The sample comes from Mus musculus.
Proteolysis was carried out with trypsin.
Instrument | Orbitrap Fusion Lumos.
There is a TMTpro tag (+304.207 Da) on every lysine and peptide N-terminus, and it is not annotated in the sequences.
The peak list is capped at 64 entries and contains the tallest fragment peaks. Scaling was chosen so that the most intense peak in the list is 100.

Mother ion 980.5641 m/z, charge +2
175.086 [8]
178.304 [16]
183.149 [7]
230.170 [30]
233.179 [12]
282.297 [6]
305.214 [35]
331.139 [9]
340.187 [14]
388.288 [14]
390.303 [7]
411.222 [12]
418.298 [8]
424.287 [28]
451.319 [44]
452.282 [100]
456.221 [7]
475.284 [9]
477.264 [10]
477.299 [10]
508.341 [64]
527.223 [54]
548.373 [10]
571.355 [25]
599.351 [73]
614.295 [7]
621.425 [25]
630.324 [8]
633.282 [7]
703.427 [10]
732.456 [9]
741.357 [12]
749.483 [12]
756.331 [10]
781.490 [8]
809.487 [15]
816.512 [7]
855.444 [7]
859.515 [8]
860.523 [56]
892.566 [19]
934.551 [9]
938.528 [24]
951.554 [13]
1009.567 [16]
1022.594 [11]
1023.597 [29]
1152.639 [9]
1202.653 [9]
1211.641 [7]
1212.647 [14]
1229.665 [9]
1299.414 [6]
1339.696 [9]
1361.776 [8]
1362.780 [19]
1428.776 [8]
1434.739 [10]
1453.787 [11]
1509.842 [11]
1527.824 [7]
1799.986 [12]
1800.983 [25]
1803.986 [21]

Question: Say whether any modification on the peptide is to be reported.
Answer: Yes. Reportable: oxidation on W7.

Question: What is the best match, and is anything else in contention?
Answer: FFPLEAW(ox)QIGK
Assignment confidence: probable, 90%

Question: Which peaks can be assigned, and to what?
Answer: cleaved tag (305.21); internal W(ox)Q (331.14); internal PLE (340.19); internal PLEA (411.22); a1 (424.29); y1 (451.32); b1 (452.28); y2 (508.34); a2 (571.36); b2 (599.35); y3 (621.43); y4-NH3 (732.46); internal PLEAW(ox)Q (741.36); y4 (749.48); a4 (781.49); b4 (809.49); b5 (938.53); y5 (951.55); b6 (1009.57); y6 (1022.59); b7 (1211.64); b8 (1339.70); y9 (1361.78)

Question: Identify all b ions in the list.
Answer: b1, b2, b4, b5, b6, b7 and b8.

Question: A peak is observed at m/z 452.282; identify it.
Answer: m/z 452.282 is labelled b1, which refers to the first residue (F), charge 1+.

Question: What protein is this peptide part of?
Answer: D-dopachrome decarboxylase (Ddt, O35215), residues 100 to 110 (not unique: other genes encoding it, 1).

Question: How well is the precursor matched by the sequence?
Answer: Theoretical m/z 980.5630; mass error +1.1 ppm.